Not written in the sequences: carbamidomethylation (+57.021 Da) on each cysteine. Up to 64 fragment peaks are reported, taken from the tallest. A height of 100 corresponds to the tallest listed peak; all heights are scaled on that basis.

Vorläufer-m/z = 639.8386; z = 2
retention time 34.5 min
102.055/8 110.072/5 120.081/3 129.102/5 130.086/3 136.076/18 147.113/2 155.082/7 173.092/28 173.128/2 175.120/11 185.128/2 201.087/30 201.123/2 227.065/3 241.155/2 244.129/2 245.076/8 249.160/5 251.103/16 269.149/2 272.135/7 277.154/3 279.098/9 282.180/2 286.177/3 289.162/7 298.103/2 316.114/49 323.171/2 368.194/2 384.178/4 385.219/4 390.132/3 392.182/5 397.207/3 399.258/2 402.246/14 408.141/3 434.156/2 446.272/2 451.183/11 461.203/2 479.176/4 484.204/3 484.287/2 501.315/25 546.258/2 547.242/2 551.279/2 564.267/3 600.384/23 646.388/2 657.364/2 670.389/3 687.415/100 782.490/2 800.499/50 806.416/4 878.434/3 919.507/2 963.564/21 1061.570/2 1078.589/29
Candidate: AEDYLSVVLNR (near certain)
Modified residues: none; Precursor mass error: +0.8 ppm; Explained intensity: 87%; Measured neutral mass: 1277.663 Da
Labelled peaks:
* 687.415 = y6
* 800.499 = y7
* 316.114 = b3
* 201.087 = b2
* 1078.589 = y9
* 173.092 = a2
* 501.315 = y4
* 600.384 = y5
* 963.564 = y8
* 136.076 = imm(Y)
* 251.103 = DY-CO internal
* 402.246 = y3
* 451.183 = a4
* 175.120 = y1
* 279.098 = DY internal
* 102.055 = imm(E)
* 245.076 = ED internal
* 289.162 = y2
* 272.135 = y2-NH3
* 249.160 = YL-CO internal
* 392.182 = DYL internal
* 479.176 = b4
* 385.219 = y3-NH3
* 286.177 = SVV internal
* 408.141 = EDY internal
* 277.154 = YL internal
* 670.389 = y6-NH3
* 390.132 = EDY-H2O internal
* 227.065 = ED-H2O internal
* 201.123 = LS internal
* 1061.570 = y9-NH3
* 484.287 = y4-NH3
* 298.103 = b3-H2O
* 173.128 = LS-CO internal
* 399.258 = LSVV internal
* 782.490 = y7-H2O

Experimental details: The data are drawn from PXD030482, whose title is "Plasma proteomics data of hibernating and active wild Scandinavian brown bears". Sample: Ursus arctos arctos. Experimental condition: material: blood plasma (EDTA); extract: 50K MWCO filter permeate. The proteins underwent trypsin digestion. For these measurements the instrument was Q Exactive HF and fragmentation was done by HCD.